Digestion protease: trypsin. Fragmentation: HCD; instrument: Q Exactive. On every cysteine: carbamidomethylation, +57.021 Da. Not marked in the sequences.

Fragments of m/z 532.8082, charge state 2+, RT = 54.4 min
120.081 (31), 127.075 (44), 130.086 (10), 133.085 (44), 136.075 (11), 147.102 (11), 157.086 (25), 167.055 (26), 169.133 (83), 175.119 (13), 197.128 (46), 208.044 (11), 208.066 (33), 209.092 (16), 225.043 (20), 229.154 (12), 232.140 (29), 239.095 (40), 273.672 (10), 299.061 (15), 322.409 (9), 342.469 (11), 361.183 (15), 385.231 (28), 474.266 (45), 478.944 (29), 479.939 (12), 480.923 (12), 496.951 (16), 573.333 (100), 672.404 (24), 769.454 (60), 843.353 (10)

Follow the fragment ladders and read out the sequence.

Since the precursor at m/z 532.8082 has charge 2+, its neutral mass is 1063.602 Da.

y series | from C-terminus | start H2O + H+ (19.018):
y1 175.119: +156.101 = R
y2 232.140: +57.021 = G
y3 361.183: +129.043 = E
y4 474.266: +113.083 = L/I
y5 573.333: +99.067 = V
y6 672.404: +99.071 = V
y7 769.454: +97.050 = P
Difference between MH+ and the last y ion: 295.16 = residues not identified by this step

Together the steps give (295.16 Da)PVVLEGR, with each open stretch written as its mass. I and L are not distinguished.

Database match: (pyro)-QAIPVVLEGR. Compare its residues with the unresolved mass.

(pyro)-QAI weighs 295.153, for the gap of 295.16.
Calculated mass 1063.603 Da; observed 1063.602 Da.

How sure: 99%
Annotated peaks: y1 = 175.119; y2 = 232.140; y3 = 361.183; y4 = 474.266; y5 = 573.333; y6 = 672.404; y7 = 769.454; y7^2+ = 385.231